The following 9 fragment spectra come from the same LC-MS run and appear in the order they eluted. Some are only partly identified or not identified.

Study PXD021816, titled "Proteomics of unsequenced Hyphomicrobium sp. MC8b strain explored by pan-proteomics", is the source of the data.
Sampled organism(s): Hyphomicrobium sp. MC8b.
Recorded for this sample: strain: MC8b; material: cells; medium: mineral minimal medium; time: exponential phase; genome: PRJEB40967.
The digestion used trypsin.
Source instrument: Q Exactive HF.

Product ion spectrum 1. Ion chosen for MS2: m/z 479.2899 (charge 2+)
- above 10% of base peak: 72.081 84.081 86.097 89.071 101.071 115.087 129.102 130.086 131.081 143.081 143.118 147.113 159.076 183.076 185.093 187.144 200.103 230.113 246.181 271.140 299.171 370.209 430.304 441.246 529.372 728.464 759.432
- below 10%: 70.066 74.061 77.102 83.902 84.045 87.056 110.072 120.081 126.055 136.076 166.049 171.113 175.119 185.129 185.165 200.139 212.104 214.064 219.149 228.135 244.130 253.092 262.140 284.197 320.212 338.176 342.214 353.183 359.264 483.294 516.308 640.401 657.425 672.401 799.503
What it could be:
1. KGDQVAVLK (85%)
Elemental formula: C42H76N12O13 | Intensity explained: 29% | Bond coverage: 5 of 8 | Residues the ladder does not order: K1-D3, V7-L8
What each peak is: 72.08 is imm. V | 84.05 is imm. Q-NH3 | 84.08 is imm. K-NH3 | 86.10 is imm. L/I | 101.07 is imm. Q | 129.10 is y(1)-H2O+ | 130.09 is y(1)-NH3+ | 147.11 is y(1)+ | 359.26 is y(3)+ | 430.30 is y(4)+ | 529.37 is y(5)+ | 640.40 is y(6)-NH3+ | 657.43 is y(6)+

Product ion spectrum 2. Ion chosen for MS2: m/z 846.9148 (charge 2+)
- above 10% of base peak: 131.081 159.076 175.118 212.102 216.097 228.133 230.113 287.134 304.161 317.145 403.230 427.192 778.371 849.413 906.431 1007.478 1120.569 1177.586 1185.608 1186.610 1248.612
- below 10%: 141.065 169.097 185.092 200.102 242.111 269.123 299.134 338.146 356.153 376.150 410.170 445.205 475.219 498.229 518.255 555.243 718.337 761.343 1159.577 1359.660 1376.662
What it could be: none found

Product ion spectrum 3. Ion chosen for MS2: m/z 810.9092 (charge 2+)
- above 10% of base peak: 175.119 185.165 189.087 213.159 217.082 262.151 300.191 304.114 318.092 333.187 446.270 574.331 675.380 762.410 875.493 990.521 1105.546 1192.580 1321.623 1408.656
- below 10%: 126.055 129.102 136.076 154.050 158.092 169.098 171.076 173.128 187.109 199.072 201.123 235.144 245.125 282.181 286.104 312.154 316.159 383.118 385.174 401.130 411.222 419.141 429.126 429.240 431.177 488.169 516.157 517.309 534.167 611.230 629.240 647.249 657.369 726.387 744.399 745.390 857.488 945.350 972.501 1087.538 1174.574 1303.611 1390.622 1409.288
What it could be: no reliable match

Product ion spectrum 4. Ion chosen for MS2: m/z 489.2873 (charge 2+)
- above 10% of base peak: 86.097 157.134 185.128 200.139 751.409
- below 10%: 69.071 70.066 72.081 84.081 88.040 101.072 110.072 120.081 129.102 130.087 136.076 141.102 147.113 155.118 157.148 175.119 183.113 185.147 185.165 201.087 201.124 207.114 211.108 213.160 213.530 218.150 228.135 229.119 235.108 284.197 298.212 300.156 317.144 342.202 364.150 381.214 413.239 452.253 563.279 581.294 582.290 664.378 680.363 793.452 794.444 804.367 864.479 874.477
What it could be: unknown

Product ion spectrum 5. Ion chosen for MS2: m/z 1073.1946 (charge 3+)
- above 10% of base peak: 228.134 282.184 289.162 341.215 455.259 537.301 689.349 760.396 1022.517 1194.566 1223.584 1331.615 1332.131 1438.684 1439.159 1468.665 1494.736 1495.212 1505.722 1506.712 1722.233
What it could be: no peptide assigned

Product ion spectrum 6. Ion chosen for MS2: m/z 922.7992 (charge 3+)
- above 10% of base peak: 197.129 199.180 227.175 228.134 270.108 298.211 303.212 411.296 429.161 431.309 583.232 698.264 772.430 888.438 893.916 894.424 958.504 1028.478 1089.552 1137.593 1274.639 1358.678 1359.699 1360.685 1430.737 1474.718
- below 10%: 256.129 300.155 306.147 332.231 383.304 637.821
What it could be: no peptide assigned

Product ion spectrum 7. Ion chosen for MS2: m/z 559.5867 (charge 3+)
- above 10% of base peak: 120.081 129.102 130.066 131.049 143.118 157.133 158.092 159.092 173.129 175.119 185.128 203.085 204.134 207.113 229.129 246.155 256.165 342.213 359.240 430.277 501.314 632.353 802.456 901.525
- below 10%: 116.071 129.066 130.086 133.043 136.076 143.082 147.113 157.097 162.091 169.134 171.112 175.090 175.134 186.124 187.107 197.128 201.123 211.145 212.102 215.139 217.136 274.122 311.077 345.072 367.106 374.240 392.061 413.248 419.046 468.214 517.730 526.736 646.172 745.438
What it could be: unknown

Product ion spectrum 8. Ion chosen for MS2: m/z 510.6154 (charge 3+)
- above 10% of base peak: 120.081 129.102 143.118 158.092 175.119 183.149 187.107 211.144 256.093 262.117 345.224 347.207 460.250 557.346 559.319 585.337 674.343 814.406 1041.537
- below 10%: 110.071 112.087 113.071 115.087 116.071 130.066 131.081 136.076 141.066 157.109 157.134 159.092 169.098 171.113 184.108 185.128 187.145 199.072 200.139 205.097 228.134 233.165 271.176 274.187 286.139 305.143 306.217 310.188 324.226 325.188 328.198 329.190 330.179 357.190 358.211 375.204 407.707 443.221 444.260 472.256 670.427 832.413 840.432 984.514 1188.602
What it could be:
1. IPM[+15.9949]GLSISVGVDGLR (65%)
What each peak is: 112.09 is imm. R-NH3 | 143.12 is internal GL-CO | 157.11 is y(1)-H2O+ | 158.09 is y(1)-NH3+ | 169.10 is internal SV-H2O | 171.11 is internal GL | 175.12 is y(1)+ | 183.15 is a(2)+ | 187.11 is internal SV | 211.14 is b(2)+ | 271.18 is y(2)-NH3+ | 286.14 is internal DGL | 328.20 is y(3)-NH3+ | 345.22 is y(3)+ | 358.21 is y(7)++ | 443.22 is y(4)-NH3+ | 460.25 is y(4)+ | 559.32 is y(5)+

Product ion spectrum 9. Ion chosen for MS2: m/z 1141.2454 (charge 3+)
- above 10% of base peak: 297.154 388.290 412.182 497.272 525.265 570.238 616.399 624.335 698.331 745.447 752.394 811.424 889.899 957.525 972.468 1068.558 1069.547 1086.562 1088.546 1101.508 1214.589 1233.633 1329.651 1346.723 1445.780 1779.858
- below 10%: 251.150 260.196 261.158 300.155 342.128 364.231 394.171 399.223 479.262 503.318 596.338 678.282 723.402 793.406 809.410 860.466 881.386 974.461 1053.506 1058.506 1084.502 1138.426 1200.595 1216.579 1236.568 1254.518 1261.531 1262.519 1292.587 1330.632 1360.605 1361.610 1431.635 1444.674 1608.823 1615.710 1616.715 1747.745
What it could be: no reliable match